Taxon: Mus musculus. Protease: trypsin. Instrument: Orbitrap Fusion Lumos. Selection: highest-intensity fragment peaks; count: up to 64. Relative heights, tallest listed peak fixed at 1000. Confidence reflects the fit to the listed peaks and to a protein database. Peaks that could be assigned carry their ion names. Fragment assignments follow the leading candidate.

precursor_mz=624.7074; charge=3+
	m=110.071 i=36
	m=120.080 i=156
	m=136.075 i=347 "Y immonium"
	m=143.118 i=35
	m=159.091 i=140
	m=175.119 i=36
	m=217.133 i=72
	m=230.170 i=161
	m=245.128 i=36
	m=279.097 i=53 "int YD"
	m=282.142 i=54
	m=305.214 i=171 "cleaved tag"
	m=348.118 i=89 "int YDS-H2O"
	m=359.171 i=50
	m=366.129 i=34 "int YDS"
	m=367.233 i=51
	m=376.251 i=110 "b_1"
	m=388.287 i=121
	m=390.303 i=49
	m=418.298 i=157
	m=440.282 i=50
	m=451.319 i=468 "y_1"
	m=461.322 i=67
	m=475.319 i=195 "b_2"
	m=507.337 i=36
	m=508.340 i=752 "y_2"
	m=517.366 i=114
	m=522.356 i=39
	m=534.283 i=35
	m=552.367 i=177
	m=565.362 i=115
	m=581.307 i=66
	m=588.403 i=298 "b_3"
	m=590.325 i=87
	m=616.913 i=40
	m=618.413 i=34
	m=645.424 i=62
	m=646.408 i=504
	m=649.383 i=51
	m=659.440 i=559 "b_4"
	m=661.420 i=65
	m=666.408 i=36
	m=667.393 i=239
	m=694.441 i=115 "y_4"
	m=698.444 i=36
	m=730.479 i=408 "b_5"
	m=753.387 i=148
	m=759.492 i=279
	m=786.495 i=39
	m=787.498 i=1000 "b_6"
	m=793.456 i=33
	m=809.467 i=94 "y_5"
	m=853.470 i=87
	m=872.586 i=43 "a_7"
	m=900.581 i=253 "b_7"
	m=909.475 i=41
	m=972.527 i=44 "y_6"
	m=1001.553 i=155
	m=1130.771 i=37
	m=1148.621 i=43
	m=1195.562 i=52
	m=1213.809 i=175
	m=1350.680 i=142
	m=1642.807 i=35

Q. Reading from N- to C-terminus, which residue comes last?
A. Lysine (K)

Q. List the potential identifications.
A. [+304.2071]-AVLAAGLYDSVGK[+304.2071]
How sure: very high

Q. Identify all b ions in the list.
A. b1, b2, b3, b4, b5, b6 and b7.

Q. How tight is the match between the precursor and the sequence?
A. Calculated m/z 624.7077 implies an error of -0.5 ppm.